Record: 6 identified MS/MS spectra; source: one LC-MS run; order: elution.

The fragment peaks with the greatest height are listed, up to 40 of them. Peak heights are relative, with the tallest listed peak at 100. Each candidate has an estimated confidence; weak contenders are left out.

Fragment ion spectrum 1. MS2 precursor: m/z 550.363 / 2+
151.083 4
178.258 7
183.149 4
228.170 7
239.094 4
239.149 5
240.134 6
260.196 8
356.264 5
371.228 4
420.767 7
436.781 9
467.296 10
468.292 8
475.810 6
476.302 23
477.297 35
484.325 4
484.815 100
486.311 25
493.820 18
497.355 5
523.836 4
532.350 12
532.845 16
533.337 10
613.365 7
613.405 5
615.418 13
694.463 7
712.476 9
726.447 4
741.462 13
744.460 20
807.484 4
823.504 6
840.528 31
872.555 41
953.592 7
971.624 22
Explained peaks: 260.196 y2+ | 615.418 y5+ | 744.460 y6+ | 872.555 y7+ | 436.781 y7++ | 971.624 y8+ | 486.311 y8++ | 228.170 b2+ | 356.264 b3+ | 613.405 b5+ | 712.476 b6+ | 840.528 b7+ | 420.767 b7++ | 484.815 b8++ | 371.228 y3-NH3+ | 726.447 y6-H2O+ | 467.296 b4-H2O+ | 694.463 b6-H2O+ | 823.504 b7-NH3+ | 475.810 b8-H2O++ | 476.302 b8-NH3++ | 484.325 KVQK internal
Top hit: KVKEKVQKL
Match confidence: confident, 99%
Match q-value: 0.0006; Neutral mass: 1098.711 Da

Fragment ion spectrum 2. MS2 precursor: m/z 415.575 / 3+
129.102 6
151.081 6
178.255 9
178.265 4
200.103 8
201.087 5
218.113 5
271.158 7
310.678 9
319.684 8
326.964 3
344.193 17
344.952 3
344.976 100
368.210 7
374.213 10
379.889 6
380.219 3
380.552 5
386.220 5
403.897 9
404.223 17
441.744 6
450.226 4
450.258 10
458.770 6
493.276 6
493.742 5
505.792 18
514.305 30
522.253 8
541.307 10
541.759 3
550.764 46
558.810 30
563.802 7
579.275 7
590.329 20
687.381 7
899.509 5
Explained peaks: 218.113 y2+ | 493.276 y4+ | 590.329 y5+ | 687.381 y6+ | 344.193 y6++ | 558.810 y10++ | 899.509 b8+ | 450.258 b8++ | 514.305 b9++ | 200.103 y2-H2O+ | 201.087 y2-NH3+ | 541.307 b5-NH3+ | 271.158 b5-NH3++ | 319.684 b6-NH3++ | 368.210 b7-NH3++ | 441.744 b8-NH3++ | 505.792 b9-NH3++
Top hit: KSRVSPPFKQA
Match confidence: confident, 99%
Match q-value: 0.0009; Neutral mass: 1243.703 Da

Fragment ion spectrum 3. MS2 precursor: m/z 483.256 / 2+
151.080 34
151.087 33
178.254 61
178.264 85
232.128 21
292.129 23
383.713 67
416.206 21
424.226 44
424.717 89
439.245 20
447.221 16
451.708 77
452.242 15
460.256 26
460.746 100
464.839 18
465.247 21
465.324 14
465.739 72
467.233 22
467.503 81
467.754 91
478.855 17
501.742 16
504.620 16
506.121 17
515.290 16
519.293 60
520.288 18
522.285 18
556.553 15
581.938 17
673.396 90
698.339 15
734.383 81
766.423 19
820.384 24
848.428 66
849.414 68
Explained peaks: 232.128 y2+ | 447.221 y4+ | 519.293 b5+ | 734.383 b7+ | 848.428 b8+ | 424.717 b8++ | 820.384 y8-NH3+ | 416.206 b8-NH3++ | 292.129 GSF internal
Top hit: KVGSFSQNV
Match confidence: fairly confident, 90%
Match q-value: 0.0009; Neutral mass: 964.497 Da

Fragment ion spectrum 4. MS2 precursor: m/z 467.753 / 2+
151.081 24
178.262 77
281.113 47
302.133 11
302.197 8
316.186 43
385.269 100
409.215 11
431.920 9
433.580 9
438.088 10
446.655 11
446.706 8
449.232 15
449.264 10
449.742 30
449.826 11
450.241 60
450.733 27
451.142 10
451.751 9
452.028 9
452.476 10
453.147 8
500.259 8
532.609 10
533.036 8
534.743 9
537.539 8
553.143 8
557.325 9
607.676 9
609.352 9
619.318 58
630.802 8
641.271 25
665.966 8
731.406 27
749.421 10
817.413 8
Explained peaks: 316.186 y3+ | 749.421 y7+ | 619.318 b6+ | 817.413 b8+ | 409.215 b8++ | 731.406 y7-H2O+
Top hit: GQSKFAPTV
Match confidence: fairly confident, 90%
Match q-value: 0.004; Neutral mass: 933.491 Da

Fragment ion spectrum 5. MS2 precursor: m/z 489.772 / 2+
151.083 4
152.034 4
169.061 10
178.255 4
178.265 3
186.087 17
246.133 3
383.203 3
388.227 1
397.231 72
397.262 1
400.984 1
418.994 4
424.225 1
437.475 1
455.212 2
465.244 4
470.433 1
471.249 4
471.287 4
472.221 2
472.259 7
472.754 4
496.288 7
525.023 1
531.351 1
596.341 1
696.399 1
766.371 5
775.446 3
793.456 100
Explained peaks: 383.203 y3+ | 496.288 y4+ | 696.399 y6+ | 793.456 y7+ | 397.231 y7++ | 186.087 b2+ | 596.341 b6+ | 424.225 b8++ | 775.446 y7-H2O+ | 388.227 y7-H2O++ | 169.061 b2-NH3+ | 465.244 b5-H2O+
Top hit: GQPSIINHI
Match confidence: confident, 99%
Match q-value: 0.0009; Neutral mass: 977.529 Da

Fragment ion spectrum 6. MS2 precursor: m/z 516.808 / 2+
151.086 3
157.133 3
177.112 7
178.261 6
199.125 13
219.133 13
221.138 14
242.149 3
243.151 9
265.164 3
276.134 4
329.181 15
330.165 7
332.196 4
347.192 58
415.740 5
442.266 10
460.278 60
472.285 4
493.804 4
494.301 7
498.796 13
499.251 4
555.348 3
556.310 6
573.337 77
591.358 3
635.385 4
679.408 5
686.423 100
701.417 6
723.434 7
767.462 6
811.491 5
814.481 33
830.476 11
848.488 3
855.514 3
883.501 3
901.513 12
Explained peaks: 219.133 y2+ | 347.192 y3+ | 460.278 y4+ | 701.417 y6+ | 848.488 y7+ | 332.196 b3+ | 573.337 b5+ | 686.423 b6+ | 814.481 b7+ | 901.513 b8+ | 329.181 y3-H2O+ | 330.165 y3-NH3+ | 442.266 y4-H2O+ | 555.348 y5-H2O+ | 830.476 y7-H2O+ | 556.310 b5-NH3+ | 883.501 b8-H2O+ | 157.133 a2+ | 242.149 QI internal | 276.134 FQ internal
Top hit: AIFQIIQSI
Match confidence: confident, 99%
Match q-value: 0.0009; Neutral mass: 1031.601 Da

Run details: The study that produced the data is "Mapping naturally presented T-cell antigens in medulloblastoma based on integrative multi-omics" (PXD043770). The biological source of the sample is Homo sapiens. Recorded for this sample: material: brain tumor tissue; clinical group: medulloblastoma; extract: HLA class I immunoprecipitation (W6/32). Protease digestion: not performed. Setup: Orbitrap Fusion Lumos, CID.